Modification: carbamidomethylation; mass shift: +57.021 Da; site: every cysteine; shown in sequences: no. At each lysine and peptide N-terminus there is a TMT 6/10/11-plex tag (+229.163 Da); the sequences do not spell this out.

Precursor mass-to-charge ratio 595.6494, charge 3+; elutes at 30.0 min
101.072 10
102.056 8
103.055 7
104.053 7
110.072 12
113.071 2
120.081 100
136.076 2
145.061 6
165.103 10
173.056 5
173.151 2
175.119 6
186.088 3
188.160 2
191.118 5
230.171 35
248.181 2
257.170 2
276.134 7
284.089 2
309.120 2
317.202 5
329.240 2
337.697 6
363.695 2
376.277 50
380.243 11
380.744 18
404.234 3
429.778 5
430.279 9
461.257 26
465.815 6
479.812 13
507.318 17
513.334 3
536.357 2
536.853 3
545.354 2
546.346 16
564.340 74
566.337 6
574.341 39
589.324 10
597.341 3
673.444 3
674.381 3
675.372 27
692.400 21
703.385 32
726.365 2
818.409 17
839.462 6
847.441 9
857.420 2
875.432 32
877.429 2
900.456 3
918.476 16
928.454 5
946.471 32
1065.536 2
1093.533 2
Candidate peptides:
1. SSGIEN[Deamidated]GAFQGMK (confidence 99%)
Modifications: deamidation on N6
Chemical formula: C71[13C]8H127N17[15N]2O25S
Error: +4.7 ppm
Cleavages seen: 12 of 12
Source protein: Decorin (DCN, P07585)
Location: 188-200
Identified fragments: 101.07 (immonium Q), 102.06 (immonium E), 104.05 (immonium M), 120.08 (immonium F), 145.06 (internal SG), 173.06 (internal N[Deamidated]G), 186.09 (internal QG), 230.17 (cleaved tag), 276.13 (internal FQ), 317.20 (b1), 376.28 (y1), 404.23 (b2), 461.26 (b3), 507.32 (y2), 546.35 (a4), 564.34 (y3), 574.34 (b4), 675.37 (y4-NH3), 692.40 (y4), 703.39 (b5), 726.37 (y12-NH3²⁺), 818.41 (b6), 839.46 (y5), 847.44 (a7), 857.42 (b7-H2O), 875.43 (b7), 918.48 (a8), 928.45 (b8-H2O), 946.47 (b8), 1065.54 (y8-NH3), 1093.53 (b9)

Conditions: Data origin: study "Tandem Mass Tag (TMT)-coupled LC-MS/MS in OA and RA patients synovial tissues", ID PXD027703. The biological material was derived from Homo sapiens. Sample conditions: run type: fraction series; material: synovial tissue; mixed groups: rheumatoid arthritis pools and osteoarthritis pools; extract: high pH reversed-phase peptide fraction. Digestion of the proteins employed trypsin. Fragmentation was carried out by HCD, with Q Exactive as the instrument.